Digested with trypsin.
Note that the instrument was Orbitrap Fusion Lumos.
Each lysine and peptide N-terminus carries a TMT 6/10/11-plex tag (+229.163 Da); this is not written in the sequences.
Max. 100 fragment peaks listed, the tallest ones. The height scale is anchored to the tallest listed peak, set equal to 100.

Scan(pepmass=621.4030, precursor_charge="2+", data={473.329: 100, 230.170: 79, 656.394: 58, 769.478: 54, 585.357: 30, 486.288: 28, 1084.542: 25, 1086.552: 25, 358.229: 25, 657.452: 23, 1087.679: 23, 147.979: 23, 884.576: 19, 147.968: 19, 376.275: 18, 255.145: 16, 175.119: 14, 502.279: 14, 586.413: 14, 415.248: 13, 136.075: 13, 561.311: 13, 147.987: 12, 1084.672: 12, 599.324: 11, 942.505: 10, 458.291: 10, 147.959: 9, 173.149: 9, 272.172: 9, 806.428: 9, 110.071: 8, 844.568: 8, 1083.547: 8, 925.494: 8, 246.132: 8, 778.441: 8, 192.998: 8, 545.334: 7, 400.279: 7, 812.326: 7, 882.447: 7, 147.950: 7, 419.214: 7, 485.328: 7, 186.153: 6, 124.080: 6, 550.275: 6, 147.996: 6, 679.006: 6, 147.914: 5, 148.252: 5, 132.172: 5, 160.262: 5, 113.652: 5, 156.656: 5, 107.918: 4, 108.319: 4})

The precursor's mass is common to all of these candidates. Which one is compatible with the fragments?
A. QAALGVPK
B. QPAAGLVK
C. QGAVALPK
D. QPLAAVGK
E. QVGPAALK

Answer: C
Matched b and y fragment ions: 5 for A, 3 for B, 11 for C, 3 for D and 3 for E.

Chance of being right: 0.99
Peak identities: 376.275 = y1+ | 473.329 = y2+ | 586.413 = y3+ | 657.452 = y4+ | 884.576 = y7+ | 358.229 = b1+ | 415.248 = b2+ | 486.288 = b3+ | 585.357 = b4+ | 656.394 = b5+ | 769.478 = b6+ | 458.291 = a3+ | 230.170 = whole tag